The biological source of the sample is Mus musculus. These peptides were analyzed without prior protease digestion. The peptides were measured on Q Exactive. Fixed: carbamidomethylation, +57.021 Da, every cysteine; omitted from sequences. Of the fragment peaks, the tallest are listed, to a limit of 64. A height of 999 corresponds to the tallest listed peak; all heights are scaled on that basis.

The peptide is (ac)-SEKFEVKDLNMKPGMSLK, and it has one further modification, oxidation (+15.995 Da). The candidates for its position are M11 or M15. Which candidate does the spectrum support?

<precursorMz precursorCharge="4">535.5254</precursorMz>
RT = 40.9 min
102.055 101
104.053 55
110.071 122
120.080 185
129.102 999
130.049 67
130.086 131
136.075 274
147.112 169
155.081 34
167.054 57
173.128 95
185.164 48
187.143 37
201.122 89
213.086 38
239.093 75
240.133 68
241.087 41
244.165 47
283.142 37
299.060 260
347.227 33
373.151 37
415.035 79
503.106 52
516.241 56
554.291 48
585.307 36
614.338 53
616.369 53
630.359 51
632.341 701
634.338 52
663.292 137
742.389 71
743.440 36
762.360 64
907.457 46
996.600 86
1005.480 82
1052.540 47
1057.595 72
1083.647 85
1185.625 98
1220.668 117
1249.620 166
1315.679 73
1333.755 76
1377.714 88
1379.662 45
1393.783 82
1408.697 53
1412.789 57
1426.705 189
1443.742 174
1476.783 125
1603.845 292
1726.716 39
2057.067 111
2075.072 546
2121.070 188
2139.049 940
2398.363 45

The site is M11, and the peptide is written (ac)-SEKFEVKDLNM(ox)KPGMSLK. Modification at M11 explains y6 at 632.341 and b11 at 1379.662; modification at M15 does not.

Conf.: 0.99
What each peak is: 129.102: y1-H2O; 632.341: y6; 120.080: imm F; 1443.742: b12-CH4SO; 147.112: y1; 1249.620: y11; 663.292: b5; 130.086: y1-NH3; 1476.783: y13; 102.055: a1; 1185.625: y11-CH4SO; 1377.714: y12; 1005.480: b8; 130.049: b1; 762.360: b6; 1412.789: y13-CH4SO; 516.241: b4-H2O; 104.053: imm M; 614.338: y6-H2O; 907.457: y8; 1379.662: b11; 373.151: int(PGMS); 347.227: y3